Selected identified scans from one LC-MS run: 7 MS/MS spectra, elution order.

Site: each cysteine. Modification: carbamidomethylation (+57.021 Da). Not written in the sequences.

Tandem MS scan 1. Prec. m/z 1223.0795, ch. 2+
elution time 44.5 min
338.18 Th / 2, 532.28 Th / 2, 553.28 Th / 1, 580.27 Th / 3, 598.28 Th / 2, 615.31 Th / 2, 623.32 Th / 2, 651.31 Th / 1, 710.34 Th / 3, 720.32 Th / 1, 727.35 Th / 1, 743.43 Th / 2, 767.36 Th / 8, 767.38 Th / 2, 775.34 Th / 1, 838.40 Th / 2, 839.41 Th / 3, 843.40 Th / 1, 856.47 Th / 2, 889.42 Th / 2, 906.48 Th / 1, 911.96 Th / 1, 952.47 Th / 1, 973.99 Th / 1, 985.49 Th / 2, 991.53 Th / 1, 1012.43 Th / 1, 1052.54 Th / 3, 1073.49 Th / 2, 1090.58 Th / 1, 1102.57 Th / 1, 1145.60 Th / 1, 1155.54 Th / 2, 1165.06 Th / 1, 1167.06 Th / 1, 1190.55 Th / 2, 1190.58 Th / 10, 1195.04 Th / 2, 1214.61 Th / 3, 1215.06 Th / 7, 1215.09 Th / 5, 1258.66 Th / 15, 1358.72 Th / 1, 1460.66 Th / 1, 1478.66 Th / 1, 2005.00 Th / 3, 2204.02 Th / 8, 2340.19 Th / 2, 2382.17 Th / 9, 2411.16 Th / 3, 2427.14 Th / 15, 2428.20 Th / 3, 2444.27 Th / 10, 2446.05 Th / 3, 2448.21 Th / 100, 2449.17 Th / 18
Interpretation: QLGGSATAGLESSM(ox)STLAGSFDSVR
Confidence: 90%
PTMs: oxidation on M14; Chemical formula: C100H165N29O40S; Mass error: -1.8 ppm; Measured neutral mass: 2444.144 Da
What each peak is: y5 at 623.32; y6 at 710.34; y7 at 767.36; y8 at 838.40; y10 at 1052.54; y14 at 1460.66; y23 at 2204.02; b7 at 615.31; b11 at 985.49; b4-18 at 338.18; b7-17 at 598.28

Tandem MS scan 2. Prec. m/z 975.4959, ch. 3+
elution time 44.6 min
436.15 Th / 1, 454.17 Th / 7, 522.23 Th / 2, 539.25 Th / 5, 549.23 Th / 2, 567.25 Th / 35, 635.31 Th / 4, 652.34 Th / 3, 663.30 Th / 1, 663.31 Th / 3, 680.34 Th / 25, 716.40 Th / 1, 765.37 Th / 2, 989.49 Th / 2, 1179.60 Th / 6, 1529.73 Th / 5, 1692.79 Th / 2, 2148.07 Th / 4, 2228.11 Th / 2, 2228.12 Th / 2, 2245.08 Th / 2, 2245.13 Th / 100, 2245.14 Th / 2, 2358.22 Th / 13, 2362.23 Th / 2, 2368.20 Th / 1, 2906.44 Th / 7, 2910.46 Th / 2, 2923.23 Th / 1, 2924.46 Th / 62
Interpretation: (pyro)-QNNNLIPGIATLYPHKYDIDANNQSK
Confidence: 90%
PTMs: cyclisation to pyroglutamate on the N-terminus; Chemical formula: C129H198N36O42; Mass error: +6.6 ppm; Measured neutral mass: 2923.466 Da
What each peak is: y13 at 1529.73; y13^2+ at 765.37; y14 at 1692.79; y17^2+ at 989.49; y19 at 2148.07; y20 at 2245.13; y21 at 2358.22; y21^2+ at 1179.60; b4 at 454.17; b5 at 567.25; b6 at 680.34; y20-17 at 2228.11; b6-17 at 663.31; a5 at 539.25; a6 at 652.34; precursor at 2924.46

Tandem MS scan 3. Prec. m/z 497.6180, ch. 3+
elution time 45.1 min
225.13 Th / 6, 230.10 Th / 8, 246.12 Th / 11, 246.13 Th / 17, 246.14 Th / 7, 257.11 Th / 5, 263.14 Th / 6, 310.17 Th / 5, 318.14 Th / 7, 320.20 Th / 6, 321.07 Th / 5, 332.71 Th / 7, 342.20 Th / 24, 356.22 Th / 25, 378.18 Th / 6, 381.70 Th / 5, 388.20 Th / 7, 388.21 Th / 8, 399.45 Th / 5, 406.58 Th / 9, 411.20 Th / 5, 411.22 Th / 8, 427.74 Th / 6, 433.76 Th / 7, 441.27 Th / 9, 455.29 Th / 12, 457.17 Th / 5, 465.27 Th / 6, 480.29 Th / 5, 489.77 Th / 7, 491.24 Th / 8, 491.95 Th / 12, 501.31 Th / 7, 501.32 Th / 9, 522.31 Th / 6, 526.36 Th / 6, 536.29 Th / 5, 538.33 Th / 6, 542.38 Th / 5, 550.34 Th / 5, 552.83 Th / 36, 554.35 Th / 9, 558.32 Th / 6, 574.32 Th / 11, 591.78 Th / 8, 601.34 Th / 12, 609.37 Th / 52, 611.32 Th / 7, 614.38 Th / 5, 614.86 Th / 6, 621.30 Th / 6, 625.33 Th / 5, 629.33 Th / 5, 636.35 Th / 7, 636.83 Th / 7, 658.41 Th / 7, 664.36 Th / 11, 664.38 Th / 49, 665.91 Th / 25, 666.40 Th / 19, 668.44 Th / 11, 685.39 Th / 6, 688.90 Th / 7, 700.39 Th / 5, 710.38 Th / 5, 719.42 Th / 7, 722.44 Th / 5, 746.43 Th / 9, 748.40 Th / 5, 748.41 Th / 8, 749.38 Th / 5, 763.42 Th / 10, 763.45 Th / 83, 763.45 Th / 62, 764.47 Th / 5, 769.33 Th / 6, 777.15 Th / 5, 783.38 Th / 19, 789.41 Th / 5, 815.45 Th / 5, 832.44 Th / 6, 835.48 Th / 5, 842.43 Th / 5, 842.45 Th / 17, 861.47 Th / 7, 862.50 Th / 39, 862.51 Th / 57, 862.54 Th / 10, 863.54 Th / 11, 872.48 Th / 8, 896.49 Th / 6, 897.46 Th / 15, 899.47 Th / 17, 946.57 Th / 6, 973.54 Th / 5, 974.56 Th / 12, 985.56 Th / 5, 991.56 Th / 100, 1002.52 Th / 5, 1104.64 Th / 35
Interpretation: CILLEVVYRTPK
Confidence: 99%
PTMs: only the fixed ones; Chemical formula: C68H115N17O18S; Mass error: -0.3 ppm; Measured neutral mass: 1489.832 Da
What each peak is: y4 at 501.32; y5 at 664.38; y6 at 763.45; y7 at 862.51; y8 at 991.56; y9 at 1104.64; y9^2+ at 552.83; y10^2+ at 609.37; y10^3+ at 406.58; y11^2+ at 665.91; b5 at 629.33; y6-17 at 746.43; y8-18 at 973.54; b5-18 at 611.32; b6-18 at 710.38; b11-17^2+ at 664.36; a2 at 246.13; a5 at 601.34; precursor-17^3+ at 491.95; VY internal at 263.14; LEV internal at 342.20; LLE internal at 356.22; LEVV internal at 441.27; LLEV internal at 455.29

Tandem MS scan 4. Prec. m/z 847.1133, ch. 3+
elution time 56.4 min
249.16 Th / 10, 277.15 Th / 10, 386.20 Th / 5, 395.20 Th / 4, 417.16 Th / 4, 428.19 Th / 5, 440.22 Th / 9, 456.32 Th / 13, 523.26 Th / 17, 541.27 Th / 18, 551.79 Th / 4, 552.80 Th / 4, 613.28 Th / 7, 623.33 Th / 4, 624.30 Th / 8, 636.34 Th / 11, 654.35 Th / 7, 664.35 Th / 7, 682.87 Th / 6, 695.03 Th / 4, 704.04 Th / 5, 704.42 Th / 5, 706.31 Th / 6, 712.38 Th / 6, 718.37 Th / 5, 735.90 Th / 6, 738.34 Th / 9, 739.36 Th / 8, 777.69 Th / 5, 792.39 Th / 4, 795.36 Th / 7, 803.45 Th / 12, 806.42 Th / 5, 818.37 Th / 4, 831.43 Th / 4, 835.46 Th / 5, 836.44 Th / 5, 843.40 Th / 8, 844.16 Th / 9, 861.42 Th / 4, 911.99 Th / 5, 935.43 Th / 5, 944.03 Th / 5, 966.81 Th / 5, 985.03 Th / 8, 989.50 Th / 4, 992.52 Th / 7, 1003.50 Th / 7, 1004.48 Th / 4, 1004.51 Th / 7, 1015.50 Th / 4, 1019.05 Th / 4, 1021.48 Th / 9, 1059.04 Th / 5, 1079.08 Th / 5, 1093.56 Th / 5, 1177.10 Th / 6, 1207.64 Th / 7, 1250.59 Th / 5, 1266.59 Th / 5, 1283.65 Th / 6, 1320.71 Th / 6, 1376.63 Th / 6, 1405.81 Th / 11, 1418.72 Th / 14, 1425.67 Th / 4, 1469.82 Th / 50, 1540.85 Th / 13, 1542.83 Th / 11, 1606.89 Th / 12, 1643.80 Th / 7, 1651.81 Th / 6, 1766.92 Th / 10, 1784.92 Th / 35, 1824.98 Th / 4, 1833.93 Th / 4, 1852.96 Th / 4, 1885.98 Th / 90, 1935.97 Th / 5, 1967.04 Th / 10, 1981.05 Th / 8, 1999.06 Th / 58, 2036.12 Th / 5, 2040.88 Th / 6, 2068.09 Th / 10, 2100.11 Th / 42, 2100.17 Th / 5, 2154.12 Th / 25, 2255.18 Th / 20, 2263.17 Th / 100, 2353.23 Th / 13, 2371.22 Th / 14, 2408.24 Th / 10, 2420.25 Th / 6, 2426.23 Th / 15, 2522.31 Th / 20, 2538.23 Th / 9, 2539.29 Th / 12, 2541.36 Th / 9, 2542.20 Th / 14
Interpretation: IYYTLTDEAPM(ox)LATHSFLPIVK
Confidence: 90%
PTMs: oxidation on M11; Chemical formula: C119H183N25O34S; Mass error: +4.0 ppm; Measured neutral mass: 2538.318 Da
What each peak is: y4 at 456.32; y13 at 1469.82; y14 at 1540.85; y15^2+ at 835.46; y16 at 1784.92; y17 at 1885.98; y18 at 1999.06; y19 at 2100.11; y20 at 2263.17; y21 at 2426.23; b2 at 277.15; b3 at 440.22; b4 at 541.27; b5 at 654.35; y13-64 at 1405.81; y16-18 at 1766.92; y18-18 at 1981.05; y21-18 at 2408.24; b4-18 at 523.26; b5-18 at 636.34; b11-64 at 1250.59; a2 at 249.16; TDEA internal at 417.16

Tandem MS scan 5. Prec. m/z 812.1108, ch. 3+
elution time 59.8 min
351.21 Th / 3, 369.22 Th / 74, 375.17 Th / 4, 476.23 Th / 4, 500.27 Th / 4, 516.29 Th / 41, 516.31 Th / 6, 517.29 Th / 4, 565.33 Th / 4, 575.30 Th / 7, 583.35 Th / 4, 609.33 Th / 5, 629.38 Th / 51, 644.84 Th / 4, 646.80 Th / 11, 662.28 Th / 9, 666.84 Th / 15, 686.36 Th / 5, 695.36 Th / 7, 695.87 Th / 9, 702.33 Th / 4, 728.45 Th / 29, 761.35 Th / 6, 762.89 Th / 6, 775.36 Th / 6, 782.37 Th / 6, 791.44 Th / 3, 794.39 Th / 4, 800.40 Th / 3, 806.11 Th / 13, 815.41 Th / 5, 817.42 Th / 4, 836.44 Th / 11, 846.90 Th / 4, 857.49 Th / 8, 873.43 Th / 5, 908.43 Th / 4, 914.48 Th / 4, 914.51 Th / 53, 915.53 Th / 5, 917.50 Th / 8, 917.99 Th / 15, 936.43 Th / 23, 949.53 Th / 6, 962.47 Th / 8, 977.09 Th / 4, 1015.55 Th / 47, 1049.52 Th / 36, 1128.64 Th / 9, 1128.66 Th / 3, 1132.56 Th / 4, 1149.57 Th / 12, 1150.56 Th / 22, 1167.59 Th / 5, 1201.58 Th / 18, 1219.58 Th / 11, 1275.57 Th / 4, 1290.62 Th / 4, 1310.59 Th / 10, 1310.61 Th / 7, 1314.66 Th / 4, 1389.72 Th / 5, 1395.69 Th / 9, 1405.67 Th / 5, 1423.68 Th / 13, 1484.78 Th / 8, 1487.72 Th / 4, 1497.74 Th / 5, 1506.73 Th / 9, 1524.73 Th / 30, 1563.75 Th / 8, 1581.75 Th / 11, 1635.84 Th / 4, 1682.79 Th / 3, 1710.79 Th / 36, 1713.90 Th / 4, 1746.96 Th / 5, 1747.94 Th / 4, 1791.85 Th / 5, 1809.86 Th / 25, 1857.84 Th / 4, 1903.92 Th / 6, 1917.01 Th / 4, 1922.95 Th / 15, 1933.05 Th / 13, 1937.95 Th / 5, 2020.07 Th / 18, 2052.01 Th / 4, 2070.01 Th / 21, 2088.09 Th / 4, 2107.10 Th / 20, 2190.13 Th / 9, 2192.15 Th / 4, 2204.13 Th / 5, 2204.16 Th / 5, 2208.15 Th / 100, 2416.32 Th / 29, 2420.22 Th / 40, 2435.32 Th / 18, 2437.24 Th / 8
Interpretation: LITSSVSLKGNQQEINLSFVEK
Confidence: 90%
PTMs: none; Chemical formula: C107H180N28O36; Mass error: -0.4 ppm; Measured neutral mass: 2433.311 Da
What each peak is: y5 at 609.33; y7 at 836.44; y8 at 949.53; y14^2+ at 817.42; y15 at 1746.96; y16^2+ at 917.50; y17 at 1933.05; y18 at 2020.07; y19 at 2107.10; y20 at 2208.15; y13-18 at 1487.72; y20-18 at 2190.13; b6-18 at 583.35; b15-17^2+ at 791.44; precursor-18^3+ at 806.11; y16^2+ isotope at 917.99

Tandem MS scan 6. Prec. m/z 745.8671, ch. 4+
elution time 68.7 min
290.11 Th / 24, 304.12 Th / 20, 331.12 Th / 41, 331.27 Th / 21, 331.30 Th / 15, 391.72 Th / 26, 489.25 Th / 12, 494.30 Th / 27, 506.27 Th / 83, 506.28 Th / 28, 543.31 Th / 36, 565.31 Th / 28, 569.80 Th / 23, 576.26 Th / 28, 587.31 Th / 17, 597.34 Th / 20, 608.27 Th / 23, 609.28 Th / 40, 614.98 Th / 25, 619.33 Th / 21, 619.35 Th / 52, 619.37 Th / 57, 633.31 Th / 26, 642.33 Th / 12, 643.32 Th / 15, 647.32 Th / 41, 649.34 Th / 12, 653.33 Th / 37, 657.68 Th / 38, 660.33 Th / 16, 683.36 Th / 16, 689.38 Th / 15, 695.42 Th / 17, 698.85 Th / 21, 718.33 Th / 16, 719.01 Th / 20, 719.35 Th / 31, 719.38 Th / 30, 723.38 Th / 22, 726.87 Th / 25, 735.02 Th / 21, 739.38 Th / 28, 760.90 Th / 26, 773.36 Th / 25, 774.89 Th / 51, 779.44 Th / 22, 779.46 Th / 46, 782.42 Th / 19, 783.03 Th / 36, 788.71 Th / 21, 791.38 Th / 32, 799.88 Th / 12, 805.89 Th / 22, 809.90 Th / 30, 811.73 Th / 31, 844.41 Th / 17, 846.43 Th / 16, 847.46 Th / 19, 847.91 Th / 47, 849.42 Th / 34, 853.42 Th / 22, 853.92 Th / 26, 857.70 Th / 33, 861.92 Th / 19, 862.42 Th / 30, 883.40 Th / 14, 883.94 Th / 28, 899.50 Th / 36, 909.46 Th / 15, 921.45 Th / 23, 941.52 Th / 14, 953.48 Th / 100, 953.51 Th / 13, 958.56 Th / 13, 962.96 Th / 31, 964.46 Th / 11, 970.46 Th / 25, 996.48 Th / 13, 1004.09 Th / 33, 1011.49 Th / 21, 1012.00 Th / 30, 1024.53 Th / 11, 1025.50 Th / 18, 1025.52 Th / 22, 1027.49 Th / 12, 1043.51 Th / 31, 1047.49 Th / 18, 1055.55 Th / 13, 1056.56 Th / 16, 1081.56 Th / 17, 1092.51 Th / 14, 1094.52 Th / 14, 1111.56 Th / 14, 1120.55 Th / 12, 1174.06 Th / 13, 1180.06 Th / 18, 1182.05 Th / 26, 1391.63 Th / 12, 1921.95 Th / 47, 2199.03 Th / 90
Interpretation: GDVPYKGNKFDVDISSFSAGNYIMTVR
Confidence: 90%
PTMs: none; Chemical formula: C133H202N34O42S; Mass error: -1.5 ppm; Measured neutral mass: 2979.439 Da
What each peak is: y4 at 506.27; y5 at 619.37; y6 at 782.42; y6^2+ at 391.72; y8 at 953.48; y9 at 1024.53; y10 at 1111.56; y18^2+ at 1011.49; b6 at 660.33; b14^2+ at 774.89; b16^2+ at 861.92; b21 at 2199.03; y4-17 at 489.25; y10-17 at 1094.52; b6-18 at 642.33; b15-17^2+ at 809.90; b18-17^2+ at 970.46; b16^2+ isotope at 862.42

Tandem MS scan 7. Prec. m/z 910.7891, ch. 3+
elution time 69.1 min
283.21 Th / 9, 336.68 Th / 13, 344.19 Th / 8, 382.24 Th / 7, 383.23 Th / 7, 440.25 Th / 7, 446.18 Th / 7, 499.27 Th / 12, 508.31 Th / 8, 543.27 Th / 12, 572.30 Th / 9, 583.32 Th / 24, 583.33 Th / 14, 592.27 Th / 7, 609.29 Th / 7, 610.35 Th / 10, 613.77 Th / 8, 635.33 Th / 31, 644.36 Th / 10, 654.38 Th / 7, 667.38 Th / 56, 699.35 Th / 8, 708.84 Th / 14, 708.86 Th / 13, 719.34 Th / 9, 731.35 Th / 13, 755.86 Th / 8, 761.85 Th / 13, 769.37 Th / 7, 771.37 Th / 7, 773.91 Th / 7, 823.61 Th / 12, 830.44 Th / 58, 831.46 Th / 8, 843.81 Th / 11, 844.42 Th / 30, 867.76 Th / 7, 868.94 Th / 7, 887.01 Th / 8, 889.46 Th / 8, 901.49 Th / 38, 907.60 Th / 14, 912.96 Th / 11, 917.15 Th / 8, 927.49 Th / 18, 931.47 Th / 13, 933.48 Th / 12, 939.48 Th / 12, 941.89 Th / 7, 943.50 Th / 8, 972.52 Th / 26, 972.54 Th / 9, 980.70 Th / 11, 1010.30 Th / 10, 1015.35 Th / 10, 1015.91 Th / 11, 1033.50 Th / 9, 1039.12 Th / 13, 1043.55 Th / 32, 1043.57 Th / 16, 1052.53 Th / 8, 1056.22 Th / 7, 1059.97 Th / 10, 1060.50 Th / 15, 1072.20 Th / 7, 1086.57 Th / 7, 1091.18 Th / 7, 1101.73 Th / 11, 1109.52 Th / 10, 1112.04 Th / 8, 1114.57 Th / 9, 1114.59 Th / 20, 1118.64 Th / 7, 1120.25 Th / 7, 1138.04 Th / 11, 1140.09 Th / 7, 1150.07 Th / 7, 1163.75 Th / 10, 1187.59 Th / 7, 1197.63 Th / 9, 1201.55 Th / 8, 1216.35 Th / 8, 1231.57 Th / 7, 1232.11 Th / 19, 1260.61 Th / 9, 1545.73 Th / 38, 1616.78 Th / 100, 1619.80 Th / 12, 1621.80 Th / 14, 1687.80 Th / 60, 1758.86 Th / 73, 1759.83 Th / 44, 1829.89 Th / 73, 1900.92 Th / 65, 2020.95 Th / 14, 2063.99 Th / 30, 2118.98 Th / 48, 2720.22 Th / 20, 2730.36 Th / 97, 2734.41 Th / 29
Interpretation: SIHPHPTVSEAIM(ox)EAAAAAYGEVIHI
Confidence: 99%
PTMs: oxidation on M13; Chemical formula: C121H188N32O38S; Mass error: -1.0 ppm; Measured neutral mass: 2729.345 Da
What each peak is: y3 at 382.24; y5 at 610.35; y6 at 667.38; y7 at 830.44; y8 at 901.49; y9 at 972.52; y10 at 1043.55; y11 at 1114.59; y14^2+ at 731.35; b5 at 572.30; b10^2+ at 543.27; b12^2+ at 635.33; b13^2+ at 708.86; b14 at 1545.73; b15 at 1616.78; b16 at 1687.80; b16^2+ at 844.42; b17 at 1758.86; b18 at 1829.89; b19 at 1900.92; b20 at 2063.99; y14-64^2+ at 699.35; precursor-64^3+ at 889.46; precursor at 2730.36

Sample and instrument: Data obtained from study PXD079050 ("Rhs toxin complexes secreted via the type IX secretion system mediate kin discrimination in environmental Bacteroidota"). Derived from Chryseobacterium nematophagum. The proteins had been digested by trypsin. For these measurements the instrument was timsTOF HT.